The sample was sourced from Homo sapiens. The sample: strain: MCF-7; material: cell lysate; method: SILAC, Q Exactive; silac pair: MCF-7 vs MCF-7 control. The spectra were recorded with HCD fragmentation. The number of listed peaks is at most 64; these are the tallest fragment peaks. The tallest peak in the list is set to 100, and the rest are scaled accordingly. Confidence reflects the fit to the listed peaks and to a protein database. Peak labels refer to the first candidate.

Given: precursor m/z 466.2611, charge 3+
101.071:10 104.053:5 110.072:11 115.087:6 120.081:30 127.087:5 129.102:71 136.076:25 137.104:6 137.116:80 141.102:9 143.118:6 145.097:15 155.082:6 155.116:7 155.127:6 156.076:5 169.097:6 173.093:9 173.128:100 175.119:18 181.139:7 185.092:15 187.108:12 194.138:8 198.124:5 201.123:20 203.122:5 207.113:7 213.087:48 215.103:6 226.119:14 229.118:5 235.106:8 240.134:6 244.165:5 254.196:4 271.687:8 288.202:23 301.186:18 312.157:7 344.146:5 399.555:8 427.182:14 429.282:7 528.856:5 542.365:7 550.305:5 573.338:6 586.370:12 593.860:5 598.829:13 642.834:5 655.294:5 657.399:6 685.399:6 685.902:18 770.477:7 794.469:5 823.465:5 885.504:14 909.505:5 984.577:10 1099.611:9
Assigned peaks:
  244.165 y2
  301.186 y3
  429.282 y4
  542.365 y5
  271.687 y5(2+)
  657.399 y6
  770.477 y7
  885.504 y8
  984.577 y9
  1099.611 y10
  550.305 y10(2+)
  598.829 y11(2+)
  399.555 y11(3+)
  201.123 b2
  129.102 y1-18
  173.128 a2
  312.157 internal-PDV
  344.146 internal-DLD
  427.182 internal-PDVD
  655.294 internal-PDVDLD
Call: SLPDVDLDLKGPK
Confidence in the match: tentative, 50%
Next best: SIPDVDLDLKGPK - tentative, 50%
Observed mass: 1395.761 Da